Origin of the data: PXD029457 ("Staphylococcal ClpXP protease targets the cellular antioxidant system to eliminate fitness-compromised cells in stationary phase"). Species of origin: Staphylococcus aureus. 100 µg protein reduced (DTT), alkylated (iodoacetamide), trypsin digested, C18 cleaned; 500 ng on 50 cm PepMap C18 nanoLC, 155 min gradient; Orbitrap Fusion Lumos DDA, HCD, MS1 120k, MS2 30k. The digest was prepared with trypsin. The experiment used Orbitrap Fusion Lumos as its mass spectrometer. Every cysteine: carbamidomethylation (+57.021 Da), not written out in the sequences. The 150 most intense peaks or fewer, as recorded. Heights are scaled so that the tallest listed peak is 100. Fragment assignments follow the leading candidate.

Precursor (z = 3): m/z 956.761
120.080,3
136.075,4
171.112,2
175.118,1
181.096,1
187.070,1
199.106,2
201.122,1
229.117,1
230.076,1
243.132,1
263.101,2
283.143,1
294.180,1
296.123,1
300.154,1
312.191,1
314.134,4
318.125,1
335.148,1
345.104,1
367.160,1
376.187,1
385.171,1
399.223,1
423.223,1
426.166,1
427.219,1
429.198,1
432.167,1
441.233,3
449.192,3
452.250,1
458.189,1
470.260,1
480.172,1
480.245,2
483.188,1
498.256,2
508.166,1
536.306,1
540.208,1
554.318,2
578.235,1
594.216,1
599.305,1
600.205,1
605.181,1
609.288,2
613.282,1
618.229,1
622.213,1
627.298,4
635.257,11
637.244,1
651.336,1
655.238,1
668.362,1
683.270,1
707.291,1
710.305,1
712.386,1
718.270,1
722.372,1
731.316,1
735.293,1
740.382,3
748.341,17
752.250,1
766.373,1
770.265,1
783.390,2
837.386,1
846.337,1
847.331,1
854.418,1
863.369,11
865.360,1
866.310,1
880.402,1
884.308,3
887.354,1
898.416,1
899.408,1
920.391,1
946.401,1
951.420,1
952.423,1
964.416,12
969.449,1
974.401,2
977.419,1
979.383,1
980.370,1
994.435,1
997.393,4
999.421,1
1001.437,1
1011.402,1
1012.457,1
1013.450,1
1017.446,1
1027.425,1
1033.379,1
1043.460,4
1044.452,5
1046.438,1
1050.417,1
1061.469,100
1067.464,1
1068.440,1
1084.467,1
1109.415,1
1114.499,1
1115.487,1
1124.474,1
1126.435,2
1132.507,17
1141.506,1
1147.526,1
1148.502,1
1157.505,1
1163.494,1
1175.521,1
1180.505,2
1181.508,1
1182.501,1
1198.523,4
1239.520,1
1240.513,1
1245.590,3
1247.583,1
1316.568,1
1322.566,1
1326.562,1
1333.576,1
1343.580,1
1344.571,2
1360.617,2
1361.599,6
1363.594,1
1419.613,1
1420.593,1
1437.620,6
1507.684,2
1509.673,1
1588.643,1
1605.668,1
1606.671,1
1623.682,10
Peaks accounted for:
mz,ion
175.118,y1 +R
335.148,y2 +C
449.192,y3 +N
578.235,y4 +E
635.257,y5 +G
748.341,y6 +L
863.369,y7 +D
964.416,y8 +T
1061.469,y9 +P
1132.507,y10 +A
1245.590,y11 +L
1360.617,y12 +D
1507.684,y13 +F
187.070,b2 +GE
385.171,b4 +PT
498.256,b5 +L
627.298,b6 +E
740.382,b7 +L
854.418,b8 +N
969.449,b9 +D
1141.506,b11 +DG
1198.523,b12 +G
1361.599,b13 +Y
1623.682,b15 +FD
318.125,y2-NH3
432.167,y3-NH3
618.229,y5-NH3
731.316,y6-NH3
846.337,y7-NH3
946.401,y8-H2O
1043.460,y9-H2O
1114.499,y10-H2O
1115.487,y10-NH3
999.421,y18-NH3++
367.160,b4-H2O
480.245,b5-H2O
609.288,b6-H2O
722.372,b7-H2O
1124.474,b11-NH3
1180.505,b12-H2O
1343.580,b13-H2O
1344.571,b13-NH3
1605.668,b15-H2O
470.260,a5
599.305,a6
712.386,a7
171.112,int. LG
181.096,int. PT-H2O
199.106,int. PT
201.122,int. DL-CO
229.117,int. DL
230.076,int. ND
243.132,int. LE
263.101,int. FD
294.180,int. PTL-H2O
296.123,int. PTD-H2O
300.154,int. DLA
312.191,int. PTL
314.134,int. PTD
345.104,int. NDD
376.187,int. FDL
426.166,int. YFD
427.219,int. PTDL
441.233,int. EPTL
458.189,int. LNDD
483.188,int. GYFD
554.318,int. PTLEL
613.282,int. PTDLGE
668.362,int. PTLELN
120.080,immonium F
136.075,immonium Y
1181.508,b12-H2O M+1
1182.501,b12-H2O M+2
1606.671,b15-H2O M+1
Sequences that fit: {"GEPTLELNDDGGYFDLAPTDLGENCR": "99%"}
Modifications: only the fixed ones
Elemental formula: C121H182N32O47S
Calculated monoisotopic mass: 2867.2556 Da
Order not fixed by the main ion series: G1-E2, P3-T4, D10-G11